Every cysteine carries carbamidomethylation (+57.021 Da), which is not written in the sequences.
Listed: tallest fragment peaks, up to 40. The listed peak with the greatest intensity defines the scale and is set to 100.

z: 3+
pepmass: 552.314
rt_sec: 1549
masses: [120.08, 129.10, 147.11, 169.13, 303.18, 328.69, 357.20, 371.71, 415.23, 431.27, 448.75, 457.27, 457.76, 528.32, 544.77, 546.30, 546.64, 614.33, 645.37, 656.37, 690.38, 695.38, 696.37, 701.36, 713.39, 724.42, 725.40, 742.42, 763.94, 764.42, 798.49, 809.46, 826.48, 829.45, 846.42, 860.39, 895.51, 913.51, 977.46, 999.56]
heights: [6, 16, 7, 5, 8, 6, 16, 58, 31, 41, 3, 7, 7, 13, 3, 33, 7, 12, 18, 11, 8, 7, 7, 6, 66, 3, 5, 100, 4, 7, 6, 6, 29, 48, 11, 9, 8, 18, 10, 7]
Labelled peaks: y1 +K 147.11, y3 +QR 431.27, y4 +D 546.30, y5 +V 645.37, y6 +P 742.42, y6++ 371.71, y7 +S 829.45, y7++ 415.23, y9 +GL 999.56, b5 528.32, b6 +Q 656.37, b6++ 328.69, b7 +G 713.39, b7++ 357.20, b8 +L 826.48, b9 +S 913.51, y1-H2O 129.10, y6-H2O 724.42, b7-H2O 695.38, b7-NH3 696.37, b8-NH3 809.46, b9-H2O 895.51, b9-NH3++ 448.75, a8 798.49, precursor-NH3+++ 546.64
Peptide call: [Acetyl]-KGKTAQGLSPVDQRK
P(correct): 0.99
Competing matches: none
Formula: C70H123N23O23 | Monoisotopic mass: 1653.9162 Da | Explained intensity: 84% | From protein: E3 ubiquitin-protein ligase TRIM33 (TRIM33, Q9UPN9) | Residues: 951-965

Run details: Origin (species): Homo sapiens. The study identifies SUMO-2 target proteins whose SUMOylation changes under replication stress in human cells. U2OS cells expressing His10-SUMO-2 were treated with hydroxyurea for 0, 2 or 24 hours, with parental U2OS cells as purification control, in five biological replicates; a site-specific approach mapped SUMO-2 acceptor lysines. Conditions of this sample: strain: U2OS; treatment: hydroxyurea; time: 2 h; extract: His10-SUMO-2 conjugate purification (denaturing). The proteins had been digested by trypsin. Dissociation method: HCD.